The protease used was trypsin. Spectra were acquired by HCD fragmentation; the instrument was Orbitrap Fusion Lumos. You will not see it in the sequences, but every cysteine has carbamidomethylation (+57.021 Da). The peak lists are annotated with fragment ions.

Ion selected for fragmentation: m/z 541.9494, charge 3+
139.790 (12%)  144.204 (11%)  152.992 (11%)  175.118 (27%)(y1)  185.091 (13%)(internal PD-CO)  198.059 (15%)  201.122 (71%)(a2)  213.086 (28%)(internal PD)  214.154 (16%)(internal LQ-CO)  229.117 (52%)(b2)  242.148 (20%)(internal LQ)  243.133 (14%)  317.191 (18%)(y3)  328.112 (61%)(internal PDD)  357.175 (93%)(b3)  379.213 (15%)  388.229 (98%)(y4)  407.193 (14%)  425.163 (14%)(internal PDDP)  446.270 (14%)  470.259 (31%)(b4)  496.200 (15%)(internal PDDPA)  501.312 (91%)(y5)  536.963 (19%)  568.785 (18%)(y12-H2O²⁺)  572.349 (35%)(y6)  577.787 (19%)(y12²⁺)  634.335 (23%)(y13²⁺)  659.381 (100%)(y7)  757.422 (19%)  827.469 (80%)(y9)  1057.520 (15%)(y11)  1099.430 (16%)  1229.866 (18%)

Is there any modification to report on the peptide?
No.

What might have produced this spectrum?
1. DLQIPDDPASAIAAAR	0.99

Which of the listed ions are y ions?
y1, y3, y4, y5, y6, y7, y9, y11, y12 and y13.

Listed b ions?
b2, b3 and b4.